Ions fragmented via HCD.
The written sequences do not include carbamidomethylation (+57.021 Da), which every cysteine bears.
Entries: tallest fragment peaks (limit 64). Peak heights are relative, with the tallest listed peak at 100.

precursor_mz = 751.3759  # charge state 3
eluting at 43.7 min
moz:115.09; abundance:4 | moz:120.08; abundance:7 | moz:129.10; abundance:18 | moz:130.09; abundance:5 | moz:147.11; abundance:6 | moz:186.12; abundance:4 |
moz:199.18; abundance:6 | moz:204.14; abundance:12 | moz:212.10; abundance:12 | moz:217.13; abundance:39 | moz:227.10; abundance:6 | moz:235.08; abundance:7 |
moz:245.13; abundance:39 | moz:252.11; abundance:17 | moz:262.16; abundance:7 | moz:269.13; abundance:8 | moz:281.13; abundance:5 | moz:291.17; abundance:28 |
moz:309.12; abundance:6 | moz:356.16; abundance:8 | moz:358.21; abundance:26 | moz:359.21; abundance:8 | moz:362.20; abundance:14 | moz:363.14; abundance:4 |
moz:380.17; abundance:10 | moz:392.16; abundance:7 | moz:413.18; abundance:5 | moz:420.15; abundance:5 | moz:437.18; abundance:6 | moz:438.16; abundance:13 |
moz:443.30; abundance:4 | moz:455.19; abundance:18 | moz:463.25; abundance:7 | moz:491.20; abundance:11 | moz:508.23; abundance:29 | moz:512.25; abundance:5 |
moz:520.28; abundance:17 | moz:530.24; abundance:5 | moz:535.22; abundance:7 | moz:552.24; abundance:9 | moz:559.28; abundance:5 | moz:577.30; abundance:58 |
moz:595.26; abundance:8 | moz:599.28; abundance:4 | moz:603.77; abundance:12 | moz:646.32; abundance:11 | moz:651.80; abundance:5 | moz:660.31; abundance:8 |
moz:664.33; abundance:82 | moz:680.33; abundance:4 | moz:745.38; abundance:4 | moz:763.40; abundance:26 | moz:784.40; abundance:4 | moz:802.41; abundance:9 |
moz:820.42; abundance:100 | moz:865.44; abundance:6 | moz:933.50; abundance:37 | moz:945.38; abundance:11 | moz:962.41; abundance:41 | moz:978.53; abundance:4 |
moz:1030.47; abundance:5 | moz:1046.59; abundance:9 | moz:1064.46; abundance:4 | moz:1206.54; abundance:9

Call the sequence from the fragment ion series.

The precursor is at m/z 751.3759, its charge is 3+, and its neutral mass is 2251.106 Da.

y series, C-terminal residue first, counted from water plus a proton (19.018):
y1 147.11: +128.09 = K
y2 204.14: +57.03 = G
y3 291.17: +87.03 = S
y4 362.20: +71.03 = A
y5 463.25: +101.05 = T
y6 520.28: +57.03 = G
y7 577.30: +57.02 = G
y8 664.33: +87.03 = S
y9 763.40: +99.07 = V
y10 820.42: +57.02 = G
y11 933.50: +113.08 = L/I
y12 1046.59: +113.09 = L/I
Going from the last y ion to the whole peptide (MH+): 1205.52 = residues left unassigned

In the b series, reading runs from the N-terminus and begins at a proton (1.007):
b2 252.11: +251.10 = possibly H + N
b3 380.17: +128.06 = Q
b4 508.23: +128.06 = Q
b ion 962.41: +454.18 = residues left unassigned
b ion 1206.54: +244.13 = possibly F + P, or L/I + M

From these steps alone: {251.10}QQ{454.18}{244.13}LLGVSGGTASGK. L is written for L/I.

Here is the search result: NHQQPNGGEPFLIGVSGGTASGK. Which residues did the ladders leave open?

The gap of 251.10 is NH, calculated 251.102.
The gap of 454.18 is PNGGE, calculated 454.181.
The gap of 244.13 is PF, calculated 244.121.
The peptide's calculated mass is 2251.098 Da.

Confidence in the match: 99%
What each peak is: {"y1": 147.11, "y2": 204.14, "y3": 291.17, "y4": 362.20, "y5": 463.25, "y6": 520.28, "y7": 577.30, "y8": 664.33, "y9": 763.40, "y10": 820.42, "y11": 933.50, "y12": 1046.59, "b2": 252.11, "b3": 380.17, "b4": 508.23, "b9": 962.41, "b11": 1206.54, "b11++": 603.77, "b12++": 660.31, "y1-H2O": 129.10, "y1-NH3": 130.09, "y2-H2O": 186.12, "y7-H2O": 559.28, "y8-H2O": 646.32, "y10-H2O": 802.41, "b2-NH3": 235.08, "b3-NH3": 363.14, "b4-NH3": 491.20, "b9-NH3": 945.38, "b11-NH3++": 595.26, "b12-NH3++": 651.80, "prec-H2O+++": 745.38, "int(PN)": 212.10, "int(PF-CO)": 217.13, "int(EP)": 227.10, "int(PF)": 245.13, "int(PNG)": 269.13, "int(PFL)": 358.21, "int(PNGGE)": 455.19, "int(PNGGEP)": 552.24, "imm F": 120.08}